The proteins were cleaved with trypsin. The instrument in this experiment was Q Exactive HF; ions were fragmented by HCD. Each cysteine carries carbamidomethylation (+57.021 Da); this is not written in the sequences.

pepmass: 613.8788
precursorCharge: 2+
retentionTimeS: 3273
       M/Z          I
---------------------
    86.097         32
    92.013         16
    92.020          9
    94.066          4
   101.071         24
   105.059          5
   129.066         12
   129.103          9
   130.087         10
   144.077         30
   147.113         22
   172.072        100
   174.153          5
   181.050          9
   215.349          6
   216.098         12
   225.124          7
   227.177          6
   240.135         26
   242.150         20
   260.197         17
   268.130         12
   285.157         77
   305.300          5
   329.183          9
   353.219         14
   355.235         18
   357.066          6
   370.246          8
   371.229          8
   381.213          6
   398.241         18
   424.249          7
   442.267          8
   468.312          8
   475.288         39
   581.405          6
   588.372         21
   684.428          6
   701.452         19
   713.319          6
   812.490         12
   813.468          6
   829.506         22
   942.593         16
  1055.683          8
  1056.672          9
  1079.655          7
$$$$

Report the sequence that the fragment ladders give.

For the precursor at m/z 613.8788 in charge state 2+, the neutral mass is 1225.743 Da.

We read the y series from the C-terminus, starting from water plus a proton (19.018):
y1 147.113: +128.095 = K
y2 260.197: +113.084 = L/I
y4 475.288: +215.091 = a gap that may be N + T, or Q + S (this step gives no order)
y5 588.372: +113.084 = L/I
y6 701.452: +113.080 = L/I
y7 829.506: +128.054 = Q
y8 942.593: +113.087 = L/I
y9 1055.683: +113.090 = L/I
Delta mass, final y ion to intact peptide (MH+): 171.07 = a gap that may be G + N (this step gives no order)

The b ions, taken from the N-terminus, build up from a proton (1.007):
b? 172.072: +171.065 = a gap that may be G + N (this step gives no order)
b? 285.157: +113.085 = L/I
b? 398.241: +113.084 = L/I

Putting the steps together: {171.065}LLQLL{215.091}LK. This is not a full sequence. Mass does not tell L from I, so L stands for either.

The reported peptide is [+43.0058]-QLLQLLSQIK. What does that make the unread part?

Gap 171.065 -> [+43.0058]-Q (171.064)
Gap 215.091 -> SQ (215.091)
Calculated mass 1225.739 Da; observed 1225.743 Da.

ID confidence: 90%
Annotated peaks: 172.072 (b1), 285.157 (b2), 475.288 (y4), 86.097 (imm. L/I), 144.077 (a1), 101.071 (imm. Q), 147.113 (y1), 829.506 (y7), 588.372 (y5), 242.150 (int. LQ), 701.452 (y6), 355.235 (int. LLQ), 398.241 (b3), 260.197 (y2), 942.593 (y8), 812.490 (y7-NH3), 216.098 (int. SQ), 268.130 (b2-NH3), 130.087 (y1-NH3), 129.103 (y1-H2O), 329.183 (int. LSQ), 442.267 (int. QLLS), 1055.683 (y9), 371.229 (y3-NH3), 370.246 (a3), 684.428 (y6-NH3), 381.213 (b3-NH3), 227.177 (int. LL)